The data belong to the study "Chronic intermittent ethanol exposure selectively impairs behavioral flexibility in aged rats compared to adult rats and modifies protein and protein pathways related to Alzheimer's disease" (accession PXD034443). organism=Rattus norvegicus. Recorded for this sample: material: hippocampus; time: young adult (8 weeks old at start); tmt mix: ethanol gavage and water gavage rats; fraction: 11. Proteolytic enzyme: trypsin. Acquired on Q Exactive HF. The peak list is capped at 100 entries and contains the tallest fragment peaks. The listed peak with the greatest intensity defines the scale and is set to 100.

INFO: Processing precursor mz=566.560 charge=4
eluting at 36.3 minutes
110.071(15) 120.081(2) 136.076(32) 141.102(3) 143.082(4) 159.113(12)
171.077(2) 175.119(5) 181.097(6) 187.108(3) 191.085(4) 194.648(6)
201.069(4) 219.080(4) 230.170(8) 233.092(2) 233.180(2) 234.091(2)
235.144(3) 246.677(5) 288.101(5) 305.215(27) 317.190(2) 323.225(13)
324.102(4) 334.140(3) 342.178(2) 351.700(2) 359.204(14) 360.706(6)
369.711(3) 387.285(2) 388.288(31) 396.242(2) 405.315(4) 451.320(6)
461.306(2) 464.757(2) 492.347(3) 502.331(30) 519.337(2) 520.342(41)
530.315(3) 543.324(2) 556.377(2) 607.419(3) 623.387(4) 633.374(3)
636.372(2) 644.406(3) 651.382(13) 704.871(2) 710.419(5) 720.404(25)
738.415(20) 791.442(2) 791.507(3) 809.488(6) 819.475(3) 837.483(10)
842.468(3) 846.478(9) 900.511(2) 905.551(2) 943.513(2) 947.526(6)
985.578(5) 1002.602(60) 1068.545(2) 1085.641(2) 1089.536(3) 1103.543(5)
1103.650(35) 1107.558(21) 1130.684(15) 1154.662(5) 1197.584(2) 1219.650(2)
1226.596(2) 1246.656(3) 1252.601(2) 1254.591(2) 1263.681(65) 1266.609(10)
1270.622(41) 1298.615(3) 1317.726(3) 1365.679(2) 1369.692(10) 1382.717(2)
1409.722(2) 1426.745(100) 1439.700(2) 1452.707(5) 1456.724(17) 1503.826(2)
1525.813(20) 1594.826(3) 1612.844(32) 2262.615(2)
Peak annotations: y(1)+ +R 175.12; y(3)+ +PS 359.20; y(4)+ +K(tmtpro) 791.51; y(5)+ +N 905.55; y(6)+ +P 1002.60; y(7)+ +T 1103.65; y(8)+ +C(cam) 1263.68; y(9)+ +Y 1426.75; y(10)+ +V 1525.81; y(11)+ +S 1612.84; b(2)+ +K(tmtpro)S 520.34; b(3)+ +M 651.38; b(4)+ +S 738.42; b(4)++ 369.71; b(5)+ +V 837.48; y(3)-NH3+ 342.18; y(6)-NH3+ 985.58; y(7)-H2O+ 1085.64; y(7)-H2O++ 543.32; y(8)-NH3+ 1246.66; y(9)-NH3+ 1409.72; y(9)-H2O++ 704.87; y(11)-H2O+ 1594.83; b(2)-H2O+ 502.33; b(3)-H2O+ 633.37; b(3)-H2O++ 317.19; b(4)-H2O+ 720.40; b(4)-H2O++ 360.71; b(5)-H2O+ 819.48; a(1)+ 405.32; a(2)+ 492.35; a(3)+ 623.39; a(4)+ 710.42; a(5)+ 809.49; int SV-CO 159.11; int SV 187.11; int SM-CO 191.09; int SM-H2O 201.07; int SM 219.08; int YC(cam) 324.10; int PNK(tmtpro) 644.41; Y immonium 136.08; tag ion 305.22
Candidate peptides: {"K(tmtpro)SMSVYC(cam)TPNK(tmtpro)PSR": 0.70, "(tmtpro)-KSMSVYC(cam)TPNK(tmtpro)PSR": 0.30}
Positional isomers that this scan does not fully resolve.
Neutral mass: 2262.211 Da